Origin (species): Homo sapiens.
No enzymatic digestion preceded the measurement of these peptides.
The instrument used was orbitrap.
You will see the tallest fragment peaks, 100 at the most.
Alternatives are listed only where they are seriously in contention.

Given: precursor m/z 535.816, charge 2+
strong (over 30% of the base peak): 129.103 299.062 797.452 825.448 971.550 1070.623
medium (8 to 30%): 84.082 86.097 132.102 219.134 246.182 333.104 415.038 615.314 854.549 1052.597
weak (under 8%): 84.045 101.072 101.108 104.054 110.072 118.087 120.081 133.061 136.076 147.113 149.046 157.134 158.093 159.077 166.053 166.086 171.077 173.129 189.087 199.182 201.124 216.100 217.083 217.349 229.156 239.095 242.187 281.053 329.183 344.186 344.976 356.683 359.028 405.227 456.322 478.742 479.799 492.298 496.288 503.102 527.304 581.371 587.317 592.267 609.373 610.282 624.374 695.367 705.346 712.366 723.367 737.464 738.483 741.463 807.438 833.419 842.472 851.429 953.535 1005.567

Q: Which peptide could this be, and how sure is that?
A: SELREPLKV
Certainty: 0.99

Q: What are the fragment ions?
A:
imm(E-H2O) 84.045
imm(K-NH3) 84.082
imm(L/I) 86.097
imm(K) 101.108
y1 118.087
a2 189.087
b2 217.083
y2-NH3 229.156
y2 246.182
b6++ 356.683
y4 456.322
y8++ 492.298
int LREP 496.288
precursor-NH3++ 527.304
a5 587.317
b5 615.314
b6 712.366
y6 741.463
a7 797.452
b7-H2O 807.438
b7 825.448
y7 854.549
b8 953.535
precursor 1070.623

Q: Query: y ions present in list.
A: y1, y2, y4, y6, y7 and y8.

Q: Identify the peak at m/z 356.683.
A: That peak, m/z 356.683, is b6++: the first 6 residues (SELREP), charge 2+.